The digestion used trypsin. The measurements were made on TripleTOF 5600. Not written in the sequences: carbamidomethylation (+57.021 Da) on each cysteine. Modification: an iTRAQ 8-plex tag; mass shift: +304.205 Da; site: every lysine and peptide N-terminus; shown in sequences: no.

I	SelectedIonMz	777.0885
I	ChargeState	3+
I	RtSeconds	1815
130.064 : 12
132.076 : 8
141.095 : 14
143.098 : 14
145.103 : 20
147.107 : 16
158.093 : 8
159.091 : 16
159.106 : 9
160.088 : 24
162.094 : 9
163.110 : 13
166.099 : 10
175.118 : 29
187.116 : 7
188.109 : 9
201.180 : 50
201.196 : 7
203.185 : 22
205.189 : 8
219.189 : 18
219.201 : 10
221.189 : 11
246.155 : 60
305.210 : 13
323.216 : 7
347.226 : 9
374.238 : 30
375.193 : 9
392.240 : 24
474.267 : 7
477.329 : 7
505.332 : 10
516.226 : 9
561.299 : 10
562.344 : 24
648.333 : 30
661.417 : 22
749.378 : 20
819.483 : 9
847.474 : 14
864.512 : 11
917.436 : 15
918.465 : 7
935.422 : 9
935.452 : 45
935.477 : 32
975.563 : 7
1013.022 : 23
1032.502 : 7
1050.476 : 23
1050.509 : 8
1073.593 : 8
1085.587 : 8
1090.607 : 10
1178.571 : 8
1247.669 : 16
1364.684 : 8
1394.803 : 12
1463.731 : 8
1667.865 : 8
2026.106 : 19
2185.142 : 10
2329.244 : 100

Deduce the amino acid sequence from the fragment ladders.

The precursor is at m/z 777.0885, its charge is 3+, and its neutral mass is 2328.244 Da.

The y series goes from the C-terminus, and its starting value is water plus a proton (19.018):
y1 175.118: +156.100 = R
y2 246.155: +71.037 = A
y3 375.193: +129.038 = E
y4 474.267: +99.074 = V
y5 561.299: +87.032 = S
y6 648.333: +87.034 = S
y7 749.378: +101.045 = T
y8 935.452: +186.074 = W
y9 1050.476: +115.024 = D
Between the last y ion and the whole peptide (MH+): 1278.77 = a gap that this step does not resolve

b series, N-terminal end first, starting from the mass of a proton (1.007):
b1 392.240: +391.233 = S with the terminal +304.21
b2 505.332: +113.092 = L/I
b3 562.344: +57.012 = G
b4 661.417: +99.073 = V
b6 847.474: +186.057 = a gap that may be A + D, or E + G (this step gives no order)
b8 1394.803: +547.329 = a gap that may be D + K(+304.21) (this step gives no order)

Joining the ladders at b 847.474 and y 1050.476: 432.31 = K(+304.21)

These singly charged ions give only part of the sequence: SLGV<186.057>KDWTSSVEAR. I and L are not distinguished.

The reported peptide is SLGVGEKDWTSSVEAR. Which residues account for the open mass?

GE weighs 186.064, for the gap of 186.057.
Its calculated mass is 2328.253 Da, and the precursor gives 2328.244.

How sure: confident, 99%
Fragment ions:
y1-NH3	158.093
imm. W	159.091
y1	175.118
y2	246.155
tag ion	305.210
y3	375.193
b1	392.240
y4	474.267
a2	477.329
b2	505.332
y5	561.299
b3	562.344
y6	648.333
b4	661.417
y7	749.378
a6	819.483
b6	847.474
y8-H2O	917.436
y8	935.452
y9	1050.476
b8	1394.803
precursor	2329.244